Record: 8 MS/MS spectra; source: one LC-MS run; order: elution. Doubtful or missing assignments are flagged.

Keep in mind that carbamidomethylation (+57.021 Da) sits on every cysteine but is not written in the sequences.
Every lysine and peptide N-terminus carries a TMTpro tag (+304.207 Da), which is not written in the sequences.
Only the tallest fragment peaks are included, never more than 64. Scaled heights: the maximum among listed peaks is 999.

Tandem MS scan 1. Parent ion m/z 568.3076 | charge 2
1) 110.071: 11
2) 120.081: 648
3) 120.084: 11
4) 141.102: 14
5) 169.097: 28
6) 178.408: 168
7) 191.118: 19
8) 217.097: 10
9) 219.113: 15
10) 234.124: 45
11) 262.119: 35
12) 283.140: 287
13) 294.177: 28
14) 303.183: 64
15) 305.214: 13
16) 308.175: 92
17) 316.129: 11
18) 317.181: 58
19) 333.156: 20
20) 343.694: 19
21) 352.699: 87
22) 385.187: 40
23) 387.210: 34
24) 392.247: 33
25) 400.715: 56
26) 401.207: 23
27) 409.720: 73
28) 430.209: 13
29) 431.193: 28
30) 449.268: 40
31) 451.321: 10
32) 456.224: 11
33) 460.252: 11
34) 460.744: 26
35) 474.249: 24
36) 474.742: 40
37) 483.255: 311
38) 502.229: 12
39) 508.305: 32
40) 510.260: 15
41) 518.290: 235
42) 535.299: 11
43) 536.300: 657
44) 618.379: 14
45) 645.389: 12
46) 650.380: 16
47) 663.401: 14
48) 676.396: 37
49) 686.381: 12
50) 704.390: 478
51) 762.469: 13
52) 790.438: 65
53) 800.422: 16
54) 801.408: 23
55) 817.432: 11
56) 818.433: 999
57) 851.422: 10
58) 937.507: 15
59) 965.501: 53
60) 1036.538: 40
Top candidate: no confident match
Precursor neutral mass: 1134.601 Da

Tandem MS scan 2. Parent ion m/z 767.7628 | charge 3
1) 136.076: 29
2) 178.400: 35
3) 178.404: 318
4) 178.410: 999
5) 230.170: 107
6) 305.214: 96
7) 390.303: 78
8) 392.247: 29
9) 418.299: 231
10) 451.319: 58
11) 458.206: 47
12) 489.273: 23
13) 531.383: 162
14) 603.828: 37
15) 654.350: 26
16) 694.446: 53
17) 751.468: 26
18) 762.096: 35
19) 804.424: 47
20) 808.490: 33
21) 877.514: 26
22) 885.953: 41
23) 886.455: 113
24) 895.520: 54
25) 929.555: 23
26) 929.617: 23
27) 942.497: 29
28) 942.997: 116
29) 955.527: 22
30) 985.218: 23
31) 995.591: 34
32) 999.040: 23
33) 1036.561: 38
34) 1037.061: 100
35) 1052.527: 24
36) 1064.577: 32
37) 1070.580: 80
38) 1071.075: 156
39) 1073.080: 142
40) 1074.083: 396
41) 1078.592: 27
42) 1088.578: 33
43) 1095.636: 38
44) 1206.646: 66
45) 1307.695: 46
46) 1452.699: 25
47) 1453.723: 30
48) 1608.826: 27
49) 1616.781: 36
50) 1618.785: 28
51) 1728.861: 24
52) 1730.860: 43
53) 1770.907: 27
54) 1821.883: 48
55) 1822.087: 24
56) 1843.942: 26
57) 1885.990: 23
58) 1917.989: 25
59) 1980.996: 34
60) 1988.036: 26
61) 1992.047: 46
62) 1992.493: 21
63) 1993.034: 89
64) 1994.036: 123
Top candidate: none found
Precursor neutral mass: 2300.267 Da

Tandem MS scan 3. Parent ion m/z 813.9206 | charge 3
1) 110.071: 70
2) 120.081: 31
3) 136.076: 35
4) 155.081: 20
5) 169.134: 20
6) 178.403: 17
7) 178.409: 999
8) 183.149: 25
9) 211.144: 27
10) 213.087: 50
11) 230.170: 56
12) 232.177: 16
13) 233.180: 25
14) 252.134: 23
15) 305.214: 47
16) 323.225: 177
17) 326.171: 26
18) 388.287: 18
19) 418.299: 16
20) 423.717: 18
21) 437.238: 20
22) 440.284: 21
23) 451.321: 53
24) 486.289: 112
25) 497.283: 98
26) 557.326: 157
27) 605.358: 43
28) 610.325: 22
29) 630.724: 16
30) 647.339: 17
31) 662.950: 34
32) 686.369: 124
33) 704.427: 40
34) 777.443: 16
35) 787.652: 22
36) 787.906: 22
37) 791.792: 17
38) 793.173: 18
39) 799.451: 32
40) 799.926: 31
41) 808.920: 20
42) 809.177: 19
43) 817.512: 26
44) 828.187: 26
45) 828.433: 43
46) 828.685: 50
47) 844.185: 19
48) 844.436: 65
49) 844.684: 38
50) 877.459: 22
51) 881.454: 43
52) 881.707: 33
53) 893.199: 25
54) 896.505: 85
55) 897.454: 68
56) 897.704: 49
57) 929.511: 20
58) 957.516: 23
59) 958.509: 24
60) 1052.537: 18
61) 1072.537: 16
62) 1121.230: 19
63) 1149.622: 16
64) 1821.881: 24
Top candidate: not identified
Precursor neutral mass: 2438.740 Da

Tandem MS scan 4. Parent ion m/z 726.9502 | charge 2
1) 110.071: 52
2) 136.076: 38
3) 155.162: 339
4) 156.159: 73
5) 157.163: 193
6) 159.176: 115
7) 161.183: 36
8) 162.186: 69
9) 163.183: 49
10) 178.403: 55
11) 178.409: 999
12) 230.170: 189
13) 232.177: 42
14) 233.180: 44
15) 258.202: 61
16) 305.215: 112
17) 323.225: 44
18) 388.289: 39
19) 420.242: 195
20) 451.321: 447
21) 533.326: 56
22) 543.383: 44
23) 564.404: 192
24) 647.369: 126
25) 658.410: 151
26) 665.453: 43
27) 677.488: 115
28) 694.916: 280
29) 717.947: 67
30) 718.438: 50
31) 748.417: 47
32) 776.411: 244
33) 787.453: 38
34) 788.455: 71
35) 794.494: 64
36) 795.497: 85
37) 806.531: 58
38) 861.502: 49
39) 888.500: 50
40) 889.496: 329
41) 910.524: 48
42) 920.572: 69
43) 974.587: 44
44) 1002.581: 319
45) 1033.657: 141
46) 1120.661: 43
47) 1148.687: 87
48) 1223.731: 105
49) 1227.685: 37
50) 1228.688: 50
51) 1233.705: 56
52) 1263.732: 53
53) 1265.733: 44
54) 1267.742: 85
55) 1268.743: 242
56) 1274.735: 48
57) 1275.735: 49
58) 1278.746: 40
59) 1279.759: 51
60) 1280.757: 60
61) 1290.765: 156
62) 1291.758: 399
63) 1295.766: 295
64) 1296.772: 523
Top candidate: no peptide assigned
Precursor neutral mass: 1451.886 Da

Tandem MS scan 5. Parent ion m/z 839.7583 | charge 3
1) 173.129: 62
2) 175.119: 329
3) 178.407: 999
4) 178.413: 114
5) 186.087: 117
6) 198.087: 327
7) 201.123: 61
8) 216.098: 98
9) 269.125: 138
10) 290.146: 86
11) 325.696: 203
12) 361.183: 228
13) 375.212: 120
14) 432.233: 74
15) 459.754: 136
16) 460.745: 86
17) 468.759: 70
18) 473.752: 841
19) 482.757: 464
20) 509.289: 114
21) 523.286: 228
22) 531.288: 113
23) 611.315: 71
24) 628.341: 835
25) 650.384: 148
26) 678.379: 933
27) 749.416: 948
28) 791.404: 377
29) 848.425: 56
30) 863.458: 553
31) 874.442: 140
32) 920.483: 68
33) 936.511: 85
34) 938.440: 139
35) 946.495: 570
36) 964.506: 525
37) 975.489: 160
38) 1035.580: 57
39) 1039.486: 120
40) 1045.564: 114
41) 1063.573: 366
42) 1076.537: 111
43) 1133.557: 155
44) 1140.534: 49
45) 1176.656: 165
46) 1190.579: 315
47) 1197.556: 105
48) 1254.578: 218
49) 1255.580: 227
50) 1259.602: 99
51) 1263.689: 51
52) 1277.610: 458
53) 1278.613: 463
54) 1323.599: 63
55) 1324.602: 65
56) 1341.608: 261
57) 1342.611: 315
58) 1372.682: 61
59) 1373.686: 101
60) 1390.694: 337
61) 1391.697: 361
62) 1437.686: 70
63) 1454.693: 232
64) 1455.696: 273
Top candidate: no confident match
Precursor neutral mass: 2516.253 Da

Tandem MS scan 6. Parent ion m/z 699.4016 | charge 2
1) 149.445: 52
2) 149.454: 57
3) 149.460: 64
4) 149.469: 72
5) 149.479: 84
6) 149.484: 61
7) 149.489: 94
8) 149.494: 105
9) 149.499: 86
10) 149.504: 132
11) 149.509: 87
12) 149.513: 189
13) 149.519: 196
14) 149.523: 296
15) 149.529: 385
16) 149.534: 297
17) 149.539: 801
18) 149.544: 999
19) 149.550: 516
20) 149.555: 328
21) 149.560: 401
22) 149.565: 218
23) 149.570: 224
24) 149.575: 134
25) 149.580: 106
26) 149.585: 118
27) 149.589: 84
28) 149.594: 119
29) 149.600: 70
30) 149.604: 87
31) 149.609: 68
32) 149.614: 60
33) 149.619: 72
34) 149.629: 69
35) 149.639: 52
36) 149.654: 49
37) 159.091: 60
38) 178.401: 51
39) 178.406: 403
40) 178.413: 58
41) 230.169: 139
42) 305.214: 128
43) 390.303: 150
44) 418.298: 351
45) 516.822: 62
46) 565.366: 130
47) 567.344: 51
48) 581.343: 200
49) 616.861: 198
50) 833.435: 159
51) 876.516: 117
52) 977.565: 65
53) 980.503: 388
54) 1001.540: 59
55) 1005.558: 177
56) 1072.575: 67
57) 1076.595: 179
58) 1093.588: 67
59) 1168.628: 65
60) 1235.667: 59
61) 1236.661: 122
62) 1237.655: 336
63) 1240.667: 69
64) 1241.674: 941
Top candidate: unknown
Precursor neutral mass: 1396.789 Da

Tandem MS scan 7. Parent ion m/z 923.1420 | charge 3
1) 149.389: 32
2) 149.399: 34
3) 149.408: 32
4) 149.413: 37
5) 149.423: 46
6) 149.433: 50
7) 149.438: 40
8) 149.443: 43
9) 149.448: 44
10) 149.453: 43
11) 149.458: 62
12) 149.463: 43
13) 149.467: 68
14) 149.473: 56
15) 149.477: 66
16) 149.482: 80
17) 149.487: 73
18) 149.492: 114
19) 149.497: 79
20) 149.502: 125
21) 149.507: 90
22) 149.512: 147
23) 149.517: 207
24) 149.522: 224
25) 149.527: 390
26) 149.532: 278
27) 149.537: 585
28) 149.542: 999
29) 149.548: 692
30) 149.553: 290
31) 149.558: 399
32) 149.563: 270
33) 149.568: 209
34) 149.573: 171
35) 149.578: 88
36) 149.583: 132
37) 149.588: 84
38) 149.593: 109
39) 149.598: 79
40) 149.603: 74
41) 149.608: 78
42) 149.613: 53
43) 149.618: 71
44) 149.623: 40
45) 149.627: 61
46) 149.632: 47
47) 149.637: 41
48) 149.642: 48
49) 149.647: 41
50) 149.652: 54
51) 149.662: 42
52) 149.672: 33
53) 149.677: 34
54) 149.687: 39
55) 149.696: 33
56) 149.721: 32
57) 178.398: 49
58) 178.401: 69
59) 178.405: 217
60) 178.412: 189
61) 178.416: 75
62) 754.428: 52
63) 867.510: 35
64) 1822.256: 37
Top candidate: VGSSFGLTWDANDM[Oxidation]VISTDK
Posterior probability: 60%
Precursor neutral mass: 2766.404 Da
Fragment matches: 754.428 [y4] | 867.510 [y5]

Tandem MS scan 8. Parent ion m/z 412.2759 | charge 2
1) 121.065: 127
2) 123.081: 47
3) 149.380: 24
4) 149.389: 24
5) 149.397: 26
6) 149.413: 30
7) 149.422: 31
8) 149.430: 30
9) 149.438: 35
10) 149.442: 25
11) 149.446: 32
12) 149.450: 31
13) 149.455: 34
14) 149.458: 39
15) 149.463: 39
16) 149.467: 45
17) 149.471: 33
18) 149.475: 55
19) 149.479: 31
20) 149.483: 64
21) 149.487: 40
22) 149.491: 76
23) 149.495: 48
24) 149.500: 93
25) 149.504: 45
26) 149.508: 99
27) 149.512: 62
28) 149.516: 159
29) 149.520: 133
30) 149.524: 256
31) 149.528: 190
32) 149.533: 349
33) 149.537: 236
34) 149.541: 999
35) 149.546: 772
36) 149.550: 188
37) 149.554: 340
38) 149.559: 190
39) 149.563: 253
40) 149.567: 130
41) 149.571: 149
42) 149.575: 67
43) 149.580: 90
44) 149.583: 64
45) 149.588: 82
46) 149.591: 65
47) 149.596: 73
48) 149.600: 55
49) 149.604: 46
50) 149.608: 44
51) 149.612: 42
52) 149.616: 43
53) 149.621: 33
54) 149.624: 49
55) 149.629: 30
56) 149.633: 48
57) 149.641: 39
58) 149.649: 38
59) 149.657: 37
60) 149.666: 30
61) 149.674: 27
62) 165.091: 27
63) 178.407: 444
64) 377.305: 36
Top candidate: unidentified
Precursor neutral mass: 822.537 Da

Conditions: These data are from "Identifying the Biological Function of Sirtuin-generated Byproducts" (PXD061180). Origin (species): Homo sapiens. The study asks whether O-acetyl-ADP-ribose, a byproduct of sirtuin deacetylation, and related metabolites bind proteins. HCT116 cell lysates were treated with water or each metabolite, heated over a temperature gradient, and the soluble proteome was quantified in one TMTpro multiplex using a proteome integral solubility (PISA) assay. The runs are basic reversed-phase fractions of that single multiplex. Sample details: strain: HCT116; material: cell lysate; extract: soluble fraction after 48-58 °C heat gradient; multiplexed treatments: water control, O-acetyl-ADP-ribose, ADP-ribose, nicotinamide, NAD, AMP (1 mM each). Proteins were subjected to digestion with trypsin. For these measurements the instrument was Orbitrap Fusion Lumos and fragmentation was done by HCD.